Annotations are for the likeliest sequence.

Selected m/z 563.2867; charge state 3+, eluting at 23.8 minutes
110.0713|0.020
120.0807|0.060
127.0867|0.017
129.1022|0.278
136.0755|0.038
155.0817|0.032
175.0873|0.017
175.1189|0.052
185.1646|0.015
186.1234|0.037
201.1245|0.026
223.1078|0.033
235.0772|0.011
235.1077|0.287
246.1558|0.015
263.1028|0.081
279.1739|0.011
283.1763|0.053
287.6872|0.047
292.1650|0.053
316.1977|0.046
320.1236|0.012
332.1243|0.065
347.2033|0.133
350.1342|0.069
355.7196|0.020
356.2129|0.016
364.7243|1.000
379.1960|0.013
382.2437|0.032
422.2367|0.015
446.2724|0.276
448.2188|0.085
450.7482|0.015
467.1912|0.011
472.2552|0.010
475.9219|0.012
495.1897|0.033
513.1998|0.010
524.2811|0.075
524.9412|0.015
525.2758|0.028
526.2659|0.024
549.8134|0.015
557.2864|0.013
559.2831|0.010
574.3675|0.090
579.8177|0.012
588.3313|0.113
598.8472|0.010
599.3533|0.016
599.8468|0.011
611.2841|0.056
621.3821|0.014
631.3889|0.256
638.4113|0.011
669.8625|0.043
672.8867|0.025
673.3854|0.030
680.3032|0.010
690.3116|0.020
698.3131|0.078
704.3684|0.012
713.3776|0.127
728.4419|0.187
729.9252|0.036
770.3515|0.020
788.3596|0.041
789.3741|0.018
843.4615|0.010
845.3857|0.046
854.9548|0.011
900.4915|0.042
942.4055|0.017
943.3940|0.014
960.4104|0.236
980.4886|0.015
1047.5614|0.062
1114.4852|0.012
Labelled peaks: 175.12 y_1 +R; 246.16 y_2 +A; 347.20 y_3 +T; 446.27 y_4 +V; 574.37 y_5 +K; 287.69 y_5++; 631.39 y_6 +G; 316.20 y_6++; 728.44 y_7 +P; 364.72 y_7++; 843.46 y_8 +D; 422.24 y_8++; 900.49 y_9 +G; 450.75 y_9++; 1047.56 y_10 +F; 524.28 y_10++; 588.33 y_11++ +K; 669.86 y_12++ +Y; 713.38 y_13++ +S; 475.92 y_13+++; 524.94 y_14+++ +F; 263.10 b_2 +DF; 350.13 b_3 +S; 513.20 b_4 +Y; 788.36 b_6 +KF; 845.39 b_7 +G; 960.41 b_8 +D; 1114.49 b_10 +PG; 279.17 y_5-NH3++; 355.72 y_7-H2O++; 356.21 y_7-NH3++; 579.82 y_11-NH3++; 704.37 y_13-H2O++; 332.12 b_3-H2O; 495.19 b_4-H2O; 770.35 b_6-H2O; 942.41 b_8-H2O; 235.11 a_2; 557.29 precursor-H2O+++; 127.09 int. PG-CO; 155.08 int. PG; 186.12 int. GK; 201.12 int. VT; 283.18 int. PGK; 292.17 int. YK; 320.12 int. FGD; 379.20 int. SYK; 382.24 int. PGKV; 448.22 int. KFGD; 526.27 int. FSYK; 120.08 F immonium; 136.08 Y immonium; 525.28 y_14+++ isotope
Proposed peptide: DFSYKFGDPGKVTAR (confidence 0.99)
Modified residues: none
Chemical formula: C77H114N20O23
Mass error: +1.0 ppm
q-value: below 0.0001
From protein: Peptidase M16 domain protein (Amuc_0576, B2UPD6)
Residues: 475-489
Taxon: Akkermansia muciniphila

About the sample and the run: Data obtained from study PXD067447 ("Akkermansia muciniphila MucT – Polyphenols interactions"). The analysed material came from Akkermansia muciniphila ATCC BAA-835. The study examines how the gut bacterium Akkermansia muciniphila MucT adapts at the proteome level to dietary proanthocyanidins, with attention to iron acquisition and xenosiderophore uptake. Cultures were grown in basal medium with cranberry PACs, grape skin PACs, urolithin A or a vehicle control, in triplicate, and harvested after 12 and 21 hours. Experimental condition: strain: MucT (ATCC BAA-835); material: cells; medium: basal medium; treatment: vehicle control; time: 21 h. enzyme=trypsin. Spectra from Orbitrap Exploris 480, fragmentation method HCD.